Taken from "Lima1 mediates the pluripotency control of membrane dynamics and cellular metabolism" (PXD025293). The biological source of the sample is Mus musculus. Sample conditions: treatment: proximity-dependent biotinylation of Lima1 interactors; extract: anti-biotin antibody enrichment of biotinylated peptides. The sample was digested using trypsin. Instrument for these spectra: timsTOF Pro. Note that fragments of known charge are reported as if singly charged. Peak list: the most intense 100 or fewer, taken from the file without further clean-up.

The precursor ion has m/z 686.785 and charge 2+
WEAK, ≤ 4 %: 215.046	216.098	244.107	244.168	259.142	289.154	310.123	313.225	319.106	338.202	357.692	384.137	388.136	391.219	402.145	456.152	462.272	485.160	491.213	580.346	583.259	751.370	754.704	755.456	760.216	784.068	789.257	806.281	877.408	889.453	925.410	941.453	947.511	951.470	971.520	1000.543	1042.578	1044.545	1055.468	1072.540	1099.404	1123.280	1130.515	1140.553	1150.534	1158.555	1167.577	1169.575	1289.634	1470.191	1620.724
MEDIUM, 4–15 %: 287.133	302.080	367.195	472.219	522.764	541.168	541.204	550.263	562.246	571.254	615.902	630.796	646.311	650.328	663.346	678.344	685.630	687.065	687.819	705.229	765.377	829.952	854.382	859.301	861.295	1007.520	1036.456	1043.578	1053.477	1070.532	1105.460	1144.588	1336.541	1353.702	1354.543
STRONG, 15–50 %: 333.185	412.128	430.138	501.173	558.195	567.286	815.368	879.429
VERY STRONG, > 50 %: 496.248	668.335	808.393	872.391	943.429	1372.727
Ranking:
1) C(+39.99)ASQAGM(+15.99)TAYGTR	fair
Observed mass: 1371.555 Da
Fragment matches: 215.046 = b2 | 216.098 = int(SQ) | 259.142 = y2-NH3 | 287.133 = int(ASQ) | 302.080 = b3 | 333.185 = y3 | 402.145 = a4 | 412.128 = b4-H2O | 430.138 = b4 | 472.219 = y9^2 | 496.248 = y4 | 501.173 = b5 | 541.168 = b6-NH3 | 550.263 = y5-NH3 | 558.195 = b6 | 567.286 = y5 | 571.254 = y11-NH3^2 | 650.328 = y6-H2O | 668.335 = y6 | 705.229 = b7 | 751.370 = y7-CH4SO | 789.257 = b8-NH3 | 806.281 = b8 | 808.393 = y8-CH4SO | 815.368 = y7 | 854.382 = y8-H2O | 859.301 = b9-H2O | 872.391 = y8 | 879.429 = y9-CH4SO | 925.410 = y9-H2O | 943.429 = y9 | 1053.477 = y10-H2O